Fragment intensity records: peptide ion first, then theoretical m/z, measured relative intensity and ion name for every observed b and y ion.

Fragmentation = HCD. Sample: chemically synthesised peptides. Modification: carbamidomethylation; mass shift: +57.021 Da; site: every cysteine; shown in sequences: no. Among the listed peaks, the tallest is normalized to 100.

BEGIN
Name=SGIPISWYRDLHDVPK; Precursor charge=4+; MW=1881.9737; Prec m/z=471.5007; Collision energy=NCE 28
m/z (Th),INTENSITY,annotation
542.6193,100.0,y13^3
708.3569,96.3,y11^2
244.1656,70.7,y2
764.8990,32.1,y12^2
343.2340,16.2,y3
258.1448,12.6,b3
354.7056,11.1,y6^2
147.1128,8.3,y1
664.8409,7.7,y10^2
145.0608,6.9,b2
813.4254,6.0,y13^2
571.8013,5.5,y9^2
472.5737,5.0,y11^3
458.2609,4.8,y4
510.2684,4.0,y12^3
595.3198,2.9,y5
580.3140,1.0,y14^3
490.2696,0.9,y8^2
823.4308,0.5,y7
443.5630,0.4,y10^3
END

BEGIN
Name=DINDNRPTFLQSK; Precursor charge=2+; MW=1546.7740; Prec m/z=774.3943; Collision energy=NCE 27
m/z (Th),INTENSITY,annotation
545.8038,100.0,y9^2
716.8808,85.5,y12^2
1314.6437,81.6,b11
234.1448,76.3,y2
1186.5851,75.9,b10
660.3387,45.0,y11^2
1073.5011,38.7,b9
362.2034,32.5,y3
362.2054,32.5,y6^2
147.1128,30.4,y1
820.4564,29.2,y7
728.3322,27.0,b6
1401.6757,27.0,b12
475.2875,24.4,y4
926.4326,24.1,b8
537.2542,15.6,b9^2
701.3415,15.1,b12^2
1319.6703,14.0,y11
229.1183,13.1,b2
1090.6003,12.7,y9
593.7962,10.6,b10^2
657.8255,8.7,b11^2
603.3173,8.0,y10^2
1205.6273,6.3,y10
458.1881,6.3,b4
END

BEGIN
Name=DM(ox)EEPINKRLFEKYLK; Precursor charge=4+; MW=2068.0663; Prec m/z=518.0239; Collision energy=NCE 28
m/z (Th),INTENSITY,annotation
603.0086,100.0,y14^3
516.9802,73.9,y12^3
669.8983,32.8,y10^2
774.9667,30.4,y12^2
263.0696,27.3,b2
559.9944,24.9,y13^3
147.1128,10.7,y1
652.0204,9.2,y15^3
392.1122,8.5,b3
612.8768,6.4,y9^2
521.1548,6.2,b4
260.1969,5.2,y2
618.2076,4.7,b5
423.2602,3.6,y3
726.4403,3.4,y11^2
446.9346,2.4,y10^3
END

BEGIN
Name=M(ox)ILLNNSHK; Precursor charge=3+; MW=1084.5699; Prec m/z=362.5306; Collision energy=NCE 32
m/z (Th),INTENSITY,annotation
599.2896,100.0,y5
147.1128,88.1,y1
371.2037,86.1,y3
284.1717,70.9,y2
374.2108,69.5,b3
485.2467,55.0,y4
261.1267,52.3,b2
712.3737,43.2,y6
356.6905,28.5,y6^2
300.1484,11.6,y5^2
413.2325,11.1,y7^2
186.1055,10.4,y3^2
825.4577,6.6,y7
142.5895,5.0,y2^2
END

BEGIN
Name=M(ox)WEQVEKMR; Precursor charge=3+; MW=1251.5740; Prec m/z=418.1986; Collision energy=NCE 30
m/z (Th),INTENSITY,annotation
563.2970,100.0,y4
434.2544,81.0,y3
306.1594,58.7,y2
175.1190,56.0,y1
662.3654,50.6,y5
460.2369,48.3,y7^2
553.2766,25.5,y8^2
790.4240,14.9,y6
919.4666,13.6,y7
331.6863,12.4,y5^2
395.7156,11.7,y6^2
217.6308,10.8,y3^2
334.1220,5.7,b2
END

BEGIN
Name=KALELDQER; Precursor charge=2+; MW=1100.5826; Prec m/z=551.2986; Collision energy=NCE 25
m/z (Th),INTENSITY,annotation
973.4949,100.0,y8
902.4578,87.7,y7
432.2201,54.5,y3
660.3311,51.3,y5
789.3737,47.5,y6
200.1394,43.0,b2
547.2471,37.4,y4
670.3770,28.6,b6
313.2234,27.7,b3
175.1190,27.1,y1
442.2660,20.2,b4
555.3501,15.4,b5
927.4782,8.0,b8
451.7325,7.1,y7^2
304.1616,4.7,y2
487.2511,4.1,y8^2
798.4356,2.1,b7
END

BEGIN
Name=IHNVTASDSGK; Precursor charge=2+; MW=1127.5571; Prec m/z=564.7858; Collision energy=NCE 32
m/z (Th),INTENSITY,annotation
508.2438,100.0,y10^2
878.4214,92.9,y9
251.1503,75.0,b2
665.3101,30.5,y7
764.3785,23.8,y8
291.1663,23.0,y3
365.1932,19.3,b3
493.2253,10.6,y5
147.1128,10.2,y1
204.1343,6.6,y2
464.2616,6.6,b4
406.1932,4.9,y4
838.4053,3.6,b8
1015.4803,2.4,y10
636.3464,2.3,b6
925.4374,1.3,b9
982.4589,1.0,b10
END

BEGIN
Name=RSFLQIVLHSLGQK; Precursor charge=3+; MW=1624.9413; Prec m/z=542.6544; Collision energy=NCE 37
m/z (Th),INTENSITY,annotation
632.3515,100.0,b5
745.4355,55.1,b6
532.3090,48.8,y5
504.2929,48.3,b4
669.3679,45.0,y6
147.1128,41.3,y1
782.4519,33.8,y7
844.5040,33.2,b7
957.5880,30.7,b8
391.2088,25.5,b3
591.3431,18.2,b10^2
881.5203,17.9,y8
335.1876,17.2,y6^2
445.2769,15.5,y4
332.1928,15.4,y3
316.6794,13.3,b5^2
994.6044,11.4,y9
547.8271,8.6,b9^2
676.3959,8.4,b12^2
275.1714,5.1,y2
END

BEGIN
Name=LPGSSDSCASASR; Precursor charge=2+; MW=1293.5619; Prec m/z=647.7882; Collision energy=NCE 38
m/z (Th),INTENSITY,annotation
1084.4324,100.0,y11
591.2462,74.4,y12^2
738.3199,59.1,y7
1027.4109,34.2,y10
940.3789,33.9,y9
853.3469,27.3,y8
651.2879,19.3,y6
1181.4851,17.8,y12
491.2572,15.8,y5
420.2201,14.1,y4
175.1190,10.1,y1
211.1441,7.9,b2
333.1881,6.9,y3
262.1510,4.9,y2
268.1656,4.5,b3
427.1771,3.6,y8^2
END

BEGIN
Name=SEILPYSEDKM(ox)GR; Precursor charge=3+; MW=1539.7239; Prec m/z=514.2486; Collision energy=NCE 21
m/z (Th),INTENSITY,annotation
662.8319,100.0,y11^2
549.7479,92.5,y9^2
606.2899,59.4,y10^2
217.0819,39.6,b2
330.1660,19.7,b3
443.2500,5.5,b4
727.3532,2.4,y12^2
501.2215,1.7,y8^2
1098.4884,1.5,y9
190.0916,1.1,y3^2
838.3723,0.9,y7
419.6898,0.9,y7^2
507.2708,0.9,y4
175.1190,0.6,y1
622.2977,0.5,y5
1001.4357,0.4,y8
311.6525,0.3,y5^2
751.3403,0.3,y6
END

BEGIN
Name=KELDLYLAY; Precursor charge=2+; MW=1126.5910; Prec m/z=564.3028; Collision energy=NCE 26
m/z (Th),INTENSITY,annotation
182.0812,100.0,y1
875.4873,94.1,b7
946.5244,83.2,b8
762.4033,68.4,b6
253.1183,61.4,y2
599.3399,15.3,b5
438.2473,13.5,b7^2
381.7053,5.2,b6^2
366.2024,5.2,y3
473.7658,4.7,b8^2
371.2289,4.3,b3
486.2558,3.9,b4
529.2657,2.3,y4
258.1448,0.7,b2
642.3497,0.5,y5
757.3767,0.3,y6
END